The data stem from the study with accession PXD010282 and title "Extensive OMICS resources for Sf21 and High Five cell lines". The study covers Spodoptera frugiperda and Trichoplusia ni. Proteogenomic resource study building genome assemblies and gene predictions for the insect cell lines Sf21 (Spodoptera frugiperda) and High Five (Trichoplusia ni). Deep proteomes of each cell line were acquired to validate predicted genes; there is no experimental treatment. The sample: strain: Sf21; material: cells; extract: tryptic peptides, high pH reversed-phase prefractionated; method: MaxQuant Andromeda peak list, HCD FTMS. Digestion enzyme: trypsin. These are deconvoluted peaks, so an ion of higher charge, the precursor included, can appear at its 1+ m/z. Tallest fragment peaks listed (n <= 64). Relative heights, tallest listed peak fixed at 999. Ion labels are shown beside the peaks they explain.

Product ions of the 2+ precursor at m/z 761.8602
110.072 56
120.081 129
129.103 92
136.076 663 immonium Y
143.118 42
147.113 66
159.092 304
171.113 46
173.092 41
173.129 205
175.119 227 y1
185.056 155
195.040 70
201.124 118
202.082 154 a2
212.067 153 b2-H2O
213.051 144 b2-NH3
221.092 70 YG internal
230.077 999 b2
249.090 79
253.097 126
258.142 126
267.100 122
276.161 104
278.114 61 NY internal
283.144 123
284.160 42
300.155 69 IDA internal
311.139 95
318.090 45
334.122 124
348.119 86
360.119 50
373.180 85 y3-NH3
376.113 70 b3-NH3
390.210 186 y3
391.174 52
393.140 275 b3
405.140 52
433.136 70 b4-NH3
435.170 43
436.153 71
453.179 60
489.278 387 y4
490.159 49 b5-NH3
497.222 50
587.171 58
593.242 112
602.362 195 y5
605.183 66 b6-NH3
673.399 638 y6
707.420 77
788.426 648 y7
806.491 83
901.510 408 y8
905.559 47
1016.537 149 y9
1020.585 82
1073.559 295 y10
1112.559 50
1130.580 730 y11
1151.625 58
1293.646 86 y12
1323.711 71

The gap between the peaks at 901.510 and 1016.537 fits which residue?
A gap of 115.027 fits aspartate (D), residue mass 115.027.

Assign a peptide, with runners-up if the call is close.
{"DNYGGDIDAIVNTR": "99%"}

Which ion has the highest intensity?
m/z 230.077: b2, the first 2 residues (DN), charge 1+.